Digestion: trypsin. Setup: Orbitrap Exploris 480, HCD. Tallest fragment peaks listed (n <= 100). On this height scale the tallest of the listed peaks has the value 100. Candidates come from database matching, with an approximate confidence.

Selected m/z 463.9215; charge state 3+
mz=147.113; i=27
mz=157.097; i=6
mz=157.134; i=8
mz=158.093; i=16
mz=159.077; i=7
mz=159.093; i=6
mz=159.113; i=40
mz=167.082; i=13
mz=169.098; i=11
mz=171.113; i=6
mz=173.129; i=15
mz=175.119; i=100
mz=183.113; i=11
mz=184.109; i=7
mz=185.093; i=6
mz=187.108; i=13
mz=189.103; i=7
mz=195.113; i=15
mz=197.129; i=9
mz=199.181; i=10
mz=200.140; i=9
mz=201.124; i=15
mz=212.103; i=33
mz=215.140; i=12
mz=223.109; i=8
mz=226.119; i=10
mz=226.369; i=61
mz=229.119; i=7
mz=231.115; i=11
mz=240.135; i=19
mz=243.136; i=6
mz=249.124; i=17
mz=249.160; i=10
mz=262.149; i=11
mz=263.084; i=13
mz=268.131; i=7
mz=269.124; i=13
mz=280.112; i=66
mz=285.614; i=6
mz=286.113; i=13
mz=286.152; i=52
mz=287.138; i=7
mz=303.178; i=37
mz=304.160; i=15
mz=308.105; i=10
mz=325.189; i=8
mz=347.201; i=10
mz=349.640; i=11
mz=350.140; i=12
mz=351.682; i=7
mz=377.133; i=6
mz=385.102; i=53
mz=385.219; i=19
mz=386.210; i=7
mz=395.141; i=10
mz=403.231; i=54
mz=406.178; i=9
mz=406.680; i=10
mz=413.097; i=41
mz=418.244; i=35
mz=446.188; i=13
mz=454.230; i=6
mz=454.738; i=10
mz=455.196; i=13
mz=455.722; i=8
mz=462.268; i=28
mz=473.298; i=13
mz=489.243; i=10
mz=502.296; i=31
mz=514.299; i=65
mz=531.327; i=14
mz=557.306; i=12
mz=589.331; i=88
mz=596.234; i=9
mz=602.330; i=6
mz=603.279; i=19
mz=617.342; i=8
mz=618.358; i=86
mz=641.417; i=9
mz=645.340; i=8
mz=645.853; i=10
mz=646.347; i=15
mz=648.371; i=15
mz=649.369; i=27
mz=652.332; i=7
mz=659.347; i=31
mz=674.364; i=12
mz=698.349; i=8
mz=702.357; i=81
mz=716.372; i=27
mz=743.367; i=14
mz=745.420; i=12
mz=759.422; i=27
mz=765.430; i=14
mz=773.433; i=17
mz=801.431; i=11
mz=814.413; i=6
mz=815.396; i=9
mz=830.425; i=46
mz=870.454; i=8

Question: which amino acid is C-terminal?
Arginine (R).

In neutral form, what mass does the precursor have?
Multiplying (m/z − 1.00728) by 3 gives a neutral mass of 1388.743 Da.

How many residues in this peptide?
12 residues.

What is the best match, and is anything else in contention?
ERVPYGVSVVER
Match probability: 99%

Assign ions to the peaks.
175.12 = y1 +R, 304.16 = y2 +E, 403.23 = y3 +V, 502.30 = y4 +V, 589.33 = y5 +S, 745.42 = y7 +GV, 454.74 = y8²⁺ +Y, 286.15 = b2 +ER, 385.22 = b3 +V, 645.34 = b5 +PY, 702.36 = b6 +G, 351.68 = b6²⁺, 801.43 = b7 +V, 158.09 = y1-NH3, 287.14 = y2-NH3, 386.21 = y3-NH3, 243.14 = y4-NH3²⁺, 269.12 = b2-NH3, 184.11 = b3-H2O²⁺, 870.45 = b8-H2O, 617.34 = a5, 674.36 = a6, 773.43 = a7

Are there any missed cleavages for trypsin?
Yes, 1; the enzyme did not cut after R2.

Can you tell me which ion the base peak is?
What appears at m/z 175.119 is y1, namely the last residue (R), charge 1+.

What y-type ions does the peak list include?
y1, y2, y3, y4, y5, y7 and y8.